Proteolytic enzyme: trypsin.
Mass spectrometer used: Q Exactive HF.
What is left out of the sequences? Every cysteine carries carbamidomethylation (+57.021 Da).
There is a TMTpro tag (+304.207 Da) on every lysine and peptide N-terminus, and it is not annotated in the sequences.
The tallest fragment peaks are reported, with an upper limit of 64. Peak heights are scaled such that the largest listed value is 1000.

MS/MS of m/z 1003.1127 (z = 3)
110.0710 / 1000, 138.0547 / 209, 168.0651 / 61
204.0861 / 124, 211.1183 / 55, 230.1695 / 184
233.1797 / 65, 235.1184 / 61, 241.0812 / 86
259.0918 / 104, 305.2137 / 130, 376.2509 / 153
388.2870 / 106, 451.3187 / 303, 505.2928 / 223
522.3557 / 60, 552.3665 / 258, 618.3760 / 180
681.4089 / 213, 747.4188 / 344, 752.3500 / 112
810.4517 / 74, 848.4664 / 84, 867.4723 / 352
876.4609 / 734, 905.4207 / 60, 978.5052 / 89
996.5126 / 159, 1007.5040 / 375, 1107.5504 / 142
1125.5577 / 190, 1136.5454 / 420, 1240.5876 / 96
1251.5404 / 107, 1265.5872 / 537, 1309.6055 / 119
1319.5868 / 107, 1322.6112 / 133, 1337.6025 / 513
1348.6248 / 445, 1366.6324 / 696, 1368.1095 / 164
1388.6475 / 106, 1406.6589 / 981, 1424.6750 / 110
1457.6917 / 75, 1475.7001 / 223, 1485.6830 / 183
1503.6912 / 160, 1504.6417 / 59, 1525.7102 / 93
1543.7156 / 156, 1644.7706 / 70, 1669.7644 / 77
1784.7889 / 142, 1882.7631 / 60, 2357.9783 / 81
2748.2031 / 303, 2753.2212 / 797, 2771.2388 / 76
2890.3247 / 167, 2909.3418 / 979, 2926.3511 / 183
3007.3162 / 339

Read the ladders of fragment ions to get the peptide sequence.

Given a precursor m/z of 1003.1127 and a charge of 3+, the neutral mass equals 3006.316 Da.

For the y series, read from the C-terminus and start from water plus a proton (19.018):
y1 451.3187: +432.3009 = K(+304.21)
y2 552.3665: +101.0478 = T
y3 681.4089: +129.0424 = E
y4 810.4517: +129.0428 = E
y5 867.4723: +57.0206 = G
y6 996.5126: +129.0403 = E
y7 1125.5577: +129.0451 = E
y8 1240.5876: +115.0299 = D
y(n) 1504.6417: +264.0541 = a gap that this step does not resolve
From the last y ion to the whole peptide (MH+): 1502.68 = a gap that this step does not resolve

With a proton (1.007) as the starting point, the b ladder from the N-terminus reads:
b1 376.2509: +375.2436 = A with the terminal +304.21
b2 505.2928: +129.0419 = E
b3 618.3760: +113.0832 = L/I
b4 747.4188: +129.0428 = E
b5 876.4609: +129.0421 = E
b6 1007.5040: +131.0431 = M
b7 1136.5454: +129.0414 = E
b8 1265.5872: +129.0418 = E
b9 1366.6324: +101.0452 = T
b10 1503.6912: +137.0588 = H
b(n) 1882.7631: +379.0719 = a gap that this step does not resolve

That gives AELEEMEETH<gap 264.0541>DEEGEETK; these steps do not settle the rest. Read L as L or I.

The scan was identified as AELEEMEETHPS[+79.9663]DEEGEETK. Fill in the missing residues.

The gap of 264.0541 is PS[+79.9663], calculated 264.051.
Its calculated mass is 3006.319 Da, and the precursor gives 3006.316.

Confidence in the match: secure, 99%
Interpreted peaks:
110.07 imm(H)
235.12 int HP
241.08 int EE-H2O
259.09 int EE
305.21 cleaved tag
376.25 b1
451.32 y1
505.29 b2
552.37 y2
618.38 b3
681.41 y3
747.42 b4
752.35 b10^2
810.45 y4
848.47 a5
867.47 y5
876.46 b5
978.51 y6-H2O
996.51 y6
1007.50 b6
1107.55 y7-H2O
1125.56 y7
1136.55 b7
1240.59 y8
1265.59 b8
1309.61 y9-H3PO4
1348.62 b9-H2O
1366.63 b9
1406.66 y10-H3PO4
1475.70 a10
1485.68 b10-H2O
1503.69 b10
1504.64 y10
1543.72 y11-H3PO4
1644.77 y12-H3PO4
1669.76 b12-H3PO4
1784.79 b13-H3PO4
1882.76 b13
2357.98 b18-H3PO4
3007.32 precursor